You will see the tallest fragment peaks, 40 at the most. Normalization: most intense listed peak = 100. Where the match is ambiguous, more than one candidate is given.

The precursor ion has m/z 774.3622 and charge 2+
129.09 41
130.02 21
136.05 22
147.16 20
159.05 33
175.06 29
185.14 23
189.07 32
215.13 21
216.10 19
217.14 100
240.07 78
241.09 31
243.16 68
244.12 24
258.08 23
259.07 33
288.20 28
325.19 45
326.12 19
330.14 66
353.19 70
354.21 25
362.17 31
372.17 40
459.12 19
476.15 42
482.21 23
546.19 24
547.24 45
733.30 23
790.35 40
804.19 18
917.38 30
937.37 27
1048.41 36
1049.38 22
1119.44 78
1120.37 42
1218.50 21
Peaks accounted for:
147.16 y1
362.17 y3
476.15 y4
547.24 y5
733.30 y6
790.35 y7
937.37 y8
240.07 b2
353.19 b3
482.21 b4
129.09 y1-18
258.08 y2-17
459.12 y4-17
325.19 a3
159.05 Imm-W
Interpretation: [-17.0265]-QQLEEFGWANSQK
How sure: 99%
PTMs: cyclisation to pyroglutamate on the N-terminus | Theoretical neutral mass: 1546.7052 Da | Intensity explained: 39% | Cleavages seen: 10 of 12 | Source protein: Dual specificity protein phosphatase 15 (Dusp15, Q8R4V2) | Residues: 133-145 | Measured neutral mass: 1546.710 Da

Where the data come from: This one is from Mus musculus. Sample details: material: spinal cord lysate; extract: SDS-PAGE gel slice, in-gel trypsin digest. Data were collected on Orbitrap Fusion Lumos. MS2 resolution: low (0.5 m/z tolerance).